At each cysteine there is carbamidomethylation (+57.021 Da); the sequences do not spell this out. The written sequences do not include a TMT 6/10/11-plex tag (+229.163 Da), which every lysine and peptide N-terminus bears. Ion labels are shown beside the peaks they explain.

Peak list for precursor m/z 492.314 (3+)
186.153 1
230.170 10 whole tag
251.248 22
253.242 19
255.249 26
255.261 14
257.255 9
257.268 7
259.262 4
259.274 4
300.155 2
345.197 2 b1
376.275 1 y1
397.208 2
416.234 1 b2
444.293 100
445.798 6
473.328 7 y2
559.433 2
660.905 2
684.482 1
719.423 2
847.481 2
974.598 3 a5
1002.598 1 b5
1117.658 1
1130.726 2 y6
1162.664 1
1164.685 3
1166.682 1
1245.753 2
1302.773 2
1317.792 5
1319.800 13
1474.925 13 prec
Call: DATKQPK
Confidence: 90%
Theoretical neutral mass: 1473.9124 Da
Matched intensity: 14%
Cleavages seen: 4 of 6
Stretches of unproven order: T3-Q5

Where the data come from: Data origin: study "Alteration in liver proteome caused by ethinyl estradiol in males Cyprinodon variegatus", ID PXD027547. Organism(s): Cyprinodon variegatus. Sample conditions: run type: fraction series; material: liver; sex: male; TMT mix: 5 ethinyl estradiol 100 ng/L pools and 5 solvent control (DMSO) pools; time: 7 days exposure. The proteins underwent trypsin digestion. The instrument in this experiment was LTQ Orbitrap Elite.